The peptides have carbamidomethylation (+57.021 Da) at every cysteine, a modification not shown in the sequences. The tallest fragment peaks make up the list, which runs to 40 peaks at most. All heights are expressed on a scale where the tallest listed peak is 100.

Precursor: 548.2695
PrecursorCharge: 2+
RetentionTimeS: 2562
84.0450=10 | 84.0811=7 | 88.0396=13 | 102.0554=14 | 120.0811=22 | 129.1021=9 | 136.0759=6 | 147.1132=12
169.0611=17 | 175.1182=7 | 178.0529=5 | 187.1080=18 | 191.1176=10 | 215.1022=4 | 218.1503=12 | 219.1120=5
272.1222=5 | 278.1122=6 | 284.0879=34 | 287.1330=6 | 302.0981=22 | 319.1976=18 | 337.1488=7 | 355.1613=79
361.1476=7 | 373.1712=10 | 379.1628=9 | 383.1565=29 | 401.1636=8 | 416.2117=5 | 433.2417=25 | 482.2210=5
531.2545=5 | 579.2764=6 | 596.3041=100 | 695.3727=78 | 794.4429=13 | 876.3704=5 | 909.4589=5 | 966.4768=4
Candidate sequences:
1. EGDVVYNTAK, probability 99%
Elemental formula: C47H74N12O18
Precursor error: +0.0 ppm
Matched intensity: 76%
Stretches of unproven order: E1-G2
Assigned peaks: 147.1132: y1 +K | 218.1503: y2 +A | 319.1976: y3 +T | 433.2417: y4 +N | 596.3041: y5 +Y | 695.3727: y6 +V | 794.4429: y7 +V | 909.4589: y8 +D | 302.0981: b3 +EGD | 401.1636: b4 +V | 129.1021: y1-H2O | 416.2117: y4-NH3 | 579.2764: y5-NH3 | 169.0611: b2-H2O | 284.0879: b3-H2O | 383.1565: b4-H2O | 482.2210: b5-H2O | 102.0554: a1 | 373.1712: a4 | 187.1080: internal DV-CO | 215.1022: internal DV | 272.1222: internal GDV | 278.1122: internal YN | 287.1330: internal NTA | 379.1628: internal YNT | 84.0450: imm(E-H2O) | 84.0811: imm(K-NH3) | 88.0396: imm(D) | 136.0759: imm(Y)

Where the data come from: The biological source of the sample is Staphylococcus aureus. Sample conditions: material: cytoplasmic proteins; method: label-free nanoLC-MS/MS. The protease used was trypsin.